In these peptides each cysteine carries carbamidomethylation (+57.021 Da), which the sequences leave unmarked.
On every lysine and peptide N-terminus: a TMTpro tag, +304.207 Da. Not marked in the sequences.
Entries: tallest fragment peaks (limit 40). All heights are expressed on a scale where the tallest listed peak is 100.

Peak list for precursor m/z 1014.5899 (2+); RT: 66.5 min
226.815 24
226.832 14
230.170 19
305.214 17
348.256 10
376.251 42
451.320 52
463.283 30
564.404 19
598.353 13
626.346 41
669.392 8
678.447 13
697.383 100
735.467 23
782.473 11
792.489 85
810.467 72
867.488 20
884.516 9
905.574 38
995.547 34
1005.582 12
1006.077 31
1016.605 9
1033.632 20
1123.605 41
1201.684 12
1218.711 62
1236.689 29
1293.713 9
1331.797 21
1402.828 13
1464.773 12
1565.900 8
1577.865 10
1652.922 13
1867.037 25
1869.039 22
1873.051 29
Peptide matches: {"ASYAIGQQIGGNLK": "99%"}
Formula: C78[13C]14H152N20[15N]4O26
Calculated monoisotopic mass: 2027.1661 Da
Error: -0.4 ppm
Explained intensity: 87%
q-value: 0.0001
Protein match: Peptidyl-prolyl cis-trans isomerase (fkpA, Q6MK44)
Protein's organism: Bdellovibrio bacteriovorus
Fragment annotation: 451.32 [y1], 564.40 [y2], 678.45 [y3], 735.47 [y4], 792.49 [y5], 905.57 [y6], 1033.63 [y7], 1218.71 [y9], 1331.80 [y10], 1402.83 [y11], 1565.90 [y12], 1652.92 [y13], 376.25 [b1], 463.28 [b2], 626.35 [b3], 697.38 [b4], 810.47 [b5], 867.49 [b6], 995.55 [b7], 1123.61 [b8], 1236.69 [b9], 1293.71 [b10], 1464.77 [b12], 1577.87 [b13], 1016.61 [y7-NH3], 1201.68 [y9-NH3], 348.26 [a1], 598.35 [a3], 669.39 [a4], 782.47 [a5], 1005.58 [precursor-H2O 2+], 1006.08 [precursor-NH3 2+], 305.21 [cleaved tag]

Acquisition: The material is from Bdellovibrio bacteriovorus HD100. Conditions of this sample: strain: HD100 and K-12 MG1655; material: cell pellet; genotype: wild type; medium: Ca/HEPES buffer. Protease: trypsin. Recorded on Orbitrap Fusion Lumos.